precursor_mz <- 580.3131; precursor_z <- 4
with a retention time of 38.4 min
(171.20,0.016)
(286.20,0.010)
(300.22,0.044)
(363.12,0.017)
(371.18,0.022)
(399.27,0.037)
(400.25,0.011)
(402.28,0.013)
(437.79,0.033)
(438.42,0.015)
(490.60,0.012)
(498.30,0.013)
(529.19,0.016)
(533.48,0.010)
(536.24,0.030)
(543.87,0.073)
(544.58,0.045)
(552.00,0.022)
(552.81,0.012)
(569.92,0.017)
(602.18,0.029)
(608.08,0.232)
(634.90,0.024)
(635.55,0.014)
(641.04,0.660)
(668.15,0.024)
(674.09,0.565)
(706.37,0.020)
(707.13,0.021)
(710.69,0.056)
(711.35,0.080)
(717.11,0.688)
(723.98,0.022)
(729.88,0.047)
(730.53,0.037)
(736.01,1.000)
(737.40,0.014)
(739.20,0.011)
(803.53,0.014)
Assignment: LGEVVNTHGPVEPDK[TMT6plex]DNIR, probability 0.99
Chemical formula: C97[13C]4H165N28[15N]O33
Explained intensity: 82%
Backbone bonds with an ion: 6 of 18
Source protein: Glycylpeptide N-tetradecanoyltransferase 1 (NMT1, P30419)
Organism: Homo sapiens
Residues whose order the peaks leave open: V5-T7, H8-D14, K15-R19
Peak identities:
736.01: y18 3+
717.11: y17 3+
641.04: y15 3+
674.09: y16 3+
608.08: b12-H2O 2+ or y14 3+
300.22: b3
399.27: b4
437.79: y5 2+
536.24: y12 3+
371.18: a4
400.25: b4 M+1

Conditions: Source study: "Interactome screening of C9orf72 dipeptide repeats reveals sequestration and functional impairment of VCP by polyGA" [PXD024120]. The biological material was derived from Homo sapiens. Sample conditions: strain: HEK293T; material: cells; extract: streptavidin pull-down of biotinylated proteins; mixed conditions: BioID2 alone, BioID2-polyGP, -polyGA, -polyPA, -polyGR, -polyPR, pools. Digestion of the proteins employed trypsin. How were the spectra acquired? On Orbitrap Fusion Lumos, using CID. The fragment scans are low resolution (about ±0.5 m/z).